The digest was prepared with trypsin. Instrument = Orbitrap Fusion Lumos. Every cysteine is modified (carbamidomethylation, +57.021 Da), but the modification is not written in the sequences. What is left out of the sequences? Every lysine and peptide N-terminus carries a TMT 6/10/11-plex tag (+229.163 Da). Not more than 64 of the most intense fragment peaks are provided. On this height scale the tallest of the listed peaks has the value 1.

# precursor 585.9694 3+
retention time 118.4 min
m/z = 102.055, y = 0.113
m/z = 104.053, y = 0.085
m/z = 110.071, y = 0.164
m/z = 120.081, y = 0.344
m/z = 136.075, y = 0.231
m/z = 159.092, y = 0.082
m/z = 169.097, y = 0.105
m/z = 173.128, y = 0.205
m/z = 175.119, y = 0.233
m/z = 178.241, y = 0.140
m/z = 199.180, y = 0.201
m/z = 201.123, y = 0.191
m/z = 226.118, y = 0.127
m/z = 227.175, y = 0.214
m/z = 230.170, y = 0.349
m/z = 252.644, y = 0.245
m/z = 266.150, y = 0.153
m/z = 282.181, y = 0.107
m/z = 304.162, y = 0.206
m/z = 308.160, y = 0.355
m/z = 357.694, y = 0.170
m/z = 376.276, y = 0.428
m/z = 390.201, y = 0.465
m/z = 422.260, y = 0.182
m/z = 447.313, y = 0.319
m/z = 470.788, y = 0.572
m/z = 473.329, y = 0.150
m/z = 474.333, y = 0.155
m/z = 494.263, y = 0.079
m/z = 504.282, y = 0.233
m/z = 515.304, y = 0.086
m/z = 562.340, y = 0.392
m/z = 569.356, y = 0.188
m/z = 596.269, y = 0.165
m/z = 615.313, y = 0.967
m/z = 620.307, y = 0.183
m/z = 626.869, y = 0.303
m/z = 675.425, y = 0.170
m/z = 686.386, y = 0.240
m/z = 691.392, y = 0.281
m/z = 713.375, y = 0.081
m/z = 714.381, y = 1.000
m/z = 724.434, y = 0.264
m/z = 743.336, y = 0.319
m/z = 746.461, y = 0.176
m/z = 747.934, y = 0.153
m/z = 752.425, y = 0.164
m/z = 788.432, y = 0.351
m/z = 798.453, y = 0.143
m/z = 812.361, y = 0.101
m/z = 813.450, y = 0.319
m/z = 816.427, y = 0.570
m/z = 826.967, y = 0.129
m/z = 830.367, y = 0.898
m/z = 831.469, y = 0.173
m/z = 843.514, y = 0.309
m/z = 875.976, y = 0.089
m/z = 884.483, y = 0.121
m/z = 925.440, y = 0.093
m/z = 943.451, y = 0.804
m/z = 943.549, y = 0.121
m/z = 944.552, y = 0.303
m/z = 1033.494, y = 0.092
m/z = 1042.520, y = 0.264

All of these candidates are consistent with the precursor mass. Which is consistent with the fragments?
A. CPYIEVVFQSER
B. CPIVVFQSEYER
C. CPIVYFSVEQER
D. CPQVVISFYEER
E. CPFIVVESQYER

CPQVVISFYEER (D). How many b and y ions match? 3 for A, 4 for B, 3 for C, 11 for D and 3 for E.

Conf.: secure
Annotation: 175.119 y(1), 304.162 y(2), 596.269 y(4), 743.336 y(5), 830.367 y(6), 943.451 y(7), 1042.520 y(8), 390.201 b(1), 615.313 b(3), 714.381 b(4), 813.450 b(5), 812.361 y(6)-H2O, 925.440 y(7)-H2O, 686.386 a(4), 102.055 imm E, 120.081 imm F, 136.075 imm Y, 230.170 intact tag